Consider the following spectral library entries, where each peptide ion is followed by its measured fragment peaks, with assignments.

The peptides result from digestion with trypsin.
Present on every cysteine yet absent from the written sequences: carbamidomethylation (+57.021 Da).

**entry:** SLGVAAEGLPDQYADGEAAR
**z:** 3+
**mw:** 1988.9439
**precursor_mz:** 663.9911
129.101; 167,
136.076; 167 imm Y,
143.118; 167,
176.125; 163,
191.092; 167,
258.138; 167 b3,
283.144; 163,
302.117; 167,
308.120; 247,
317.211; 251,
329.159; 251,
339.214; 167 b4-H2O,
341.152; 247,
400.280; 167,
428.257; 163 b5,
446.242; 167 y4,
468.269; 163,
476.208; 167,
481.724; 167 y9-H2O^2,
482.192; 167 y9-NH3^2,
503.259; 664 y5,
596.755; 577 y11^2,
618.280; 740 y6,
629.328; 330,
685.342; 167 b8,
689.336; 999 y7,
690.307; 251,
727.384; 167,
798.430; 251 b9,
798.900; 167,
811.396; 167,
852.380; 167 y8,
874.388; 167,
908.471; 585,
924.587; 330,
926.534; 167,
938.540; 167,
980.458; 334 y9,
995.529; 167,
1046.405; 84,
1046.515; 84,
1096.471; 167,
1108.578; 167,
1175.492; 167 y11-NH3,
1192.511; 583 y11,
1193.534; 20 y11 iso1,
1366.721; 84,
1493.715; 89
//
Estimated probability: 99%

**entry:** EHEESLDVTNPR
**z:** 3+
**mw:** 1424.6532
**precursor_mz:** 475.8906
102.052; 51 a1,
136.074; 64,
187.127; 114,
199.189; 38,
212.147; 39,
215.139; 39,
221.106; 39,
249.104; 99 b2-H2O,
255.147; 128 y2-NH3,
267.108; 153 b2,
268.115; 64 b2 iso1,
272.171; 231 y2,
301.119; 90,
316.140; 60,
331.154; 52,
369.193; 89 y3-NH3,
378.137; 115 b3-H2O,
386.218; 320 y3,
396.143; 114 b3,
417.246; 70,
420.675; 64 b7^2,
470.238; 103 y4-NH3,
487.262; 999 y4,
488.276; 160,
507.195; 77 b4-H2O,
525.188; 103 b4,
576.186; 84,
586.336; 429 y5,
594.217; 227 b5-H2O,
595.211; 28 b5-H2O iso1,
600.297; 29,
612.225; 458 b5,
651.344; 484,
689.286; 89,
701.356; 749 y6,
707.306; 124 b6-H2O,
708.323; 24,
725.313; 51 b6,
726.305; 51,
737.400; 77,
780.393; 177,
803.322; 75,
822.313; 102 b7-H2O,
837.418; 115,
840.336; 675 b7,
847.392; 191,
921.395; 39 b8-H2O,
939.380; 26 b8,
956.408; 28,
1022.452; 38 b9-H2O,
1127.479; 13,
1181.591; 14
//
Estimated probability: 99%